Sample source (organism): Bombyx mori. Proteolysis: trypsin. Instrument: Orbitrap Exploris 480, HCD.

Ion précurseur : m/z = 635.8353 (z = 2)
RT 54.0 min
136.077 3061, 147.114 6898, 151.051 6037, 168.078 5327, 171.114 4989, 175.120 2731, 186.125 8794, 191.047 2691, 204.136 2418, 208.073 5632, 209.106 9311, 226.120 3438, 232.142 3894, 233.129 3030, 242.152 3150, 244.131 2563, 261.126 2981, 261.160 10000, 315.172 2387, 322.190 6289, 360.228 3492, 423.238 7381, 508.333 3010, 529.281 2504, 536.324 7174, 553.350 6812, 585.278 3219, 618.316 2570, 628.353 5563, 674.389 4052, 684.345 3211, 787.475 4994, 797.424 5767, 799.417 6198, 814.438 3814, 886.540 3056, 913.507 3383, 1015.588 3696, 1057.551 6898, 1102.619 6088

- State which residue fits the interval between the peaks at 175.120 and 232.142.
  The two peaks differ by 57.022; this matches glycine (G), residue mass 57.021.

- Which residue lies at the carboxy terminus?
  Arginine, written R.

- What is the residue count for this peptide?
  Residue count: 11.

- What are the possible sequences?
  1) NVPYLVTHDGR - 99%

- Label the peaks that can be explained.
  136.08  immonium Y
175.12  y1
186.13  a2
232.14  y2
529.28  y9++
585.28  y5
684.35  y6
1057.55  y9

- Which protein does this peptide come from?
  Small ribosomal subunit protein eS4 (RpS4, Q5UAP0), residues 135 to 145.